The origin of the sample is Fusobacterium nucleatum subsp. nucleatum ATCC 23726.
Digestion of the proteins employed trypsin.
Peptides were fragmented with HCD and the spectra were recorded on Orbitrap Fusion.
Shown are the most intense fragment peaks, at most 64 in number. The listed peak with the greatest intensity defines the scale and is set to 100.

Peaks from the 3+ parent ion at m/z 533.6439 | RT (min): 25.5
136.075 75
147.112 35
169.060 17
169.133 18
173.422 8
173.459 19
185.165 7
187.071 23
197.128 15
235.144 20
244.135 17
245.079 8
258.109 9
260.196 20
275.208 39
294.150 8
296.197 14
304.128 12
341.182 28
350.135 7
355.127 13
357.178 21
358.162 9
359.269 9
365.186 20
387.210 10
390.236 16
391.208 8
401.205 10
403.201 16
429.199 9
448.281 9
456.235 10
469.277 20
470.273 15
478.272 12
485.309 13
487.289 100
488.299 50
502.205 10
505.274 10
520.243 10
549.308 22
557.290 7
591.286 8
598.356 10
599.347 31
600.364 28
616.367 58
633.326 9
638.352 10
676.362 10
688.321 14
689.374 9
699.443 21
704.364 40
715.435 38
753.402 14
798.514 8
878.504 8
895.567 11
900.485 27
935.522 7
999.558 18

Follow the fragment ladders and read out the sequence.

In neutral form, the 3+ precursor at m/z 533.6439 has a mass of 1597.910 Da.

y ladder, starting at 19.018 for water plus a proton, read from the C-terminus:
y1 147.112: +128.094 = K
y2 275.208: +128.096 = K
y3 390.236: +115.028 = perhaps D
y4 487.289: +97.053 = P
y5 600.364: +113.075 = L/I
y6 699.443: +99.079 = V
y7 798.514: +99.071 = V
y8 895.567: +97.053 = P
Intact peptide (MH+) less the final y ion: 703.35 = a gap of unknown composition

Series: b; read from: N-terminus; start: a proton (1.007):
b ion 520.243: +519.236 = a gap of unknown composition
b ion 633.326: +113.083 = L/I
b ion 704.364: +71.038 = A
b ion 900.485: +196.121 = possibly P + V
b ion 999.558: +99.073 = V

These steps get as far as <519.236>LAPVVLP<115.028>KK, leaving the gaps open. L = Leu or Ile.

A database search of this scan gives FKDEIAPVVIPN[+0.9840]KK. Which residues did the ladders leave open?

FKDE weighs 519.233, for the gap of 519.236.
N[+0.9840] weighs 115.027, for the gap of 115.028.
The peptide's calculated mass is 1597.908 Da.

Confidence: probable
Peak assignments: y4 = 487.289 | b6 = 704.364 | y2 = 275.208 | y1 = 147.112 | y5 = 600.364 | int PN[+0.9840]K = 341.182 | b8 = 900.485 | y6 = 699.443 | y4-H2O = 469.277 | b9 = 999.558 | y3 = 390.236 | int PVV = 296.197 | y8 = 895.567 | b4 = 520.243 | b7(2+) = 401.205 | y8(2+) = 448.281 | int DEIA = 429.199 | b5 = 633.326 | int DEI = 358.162 | y7 = 798.514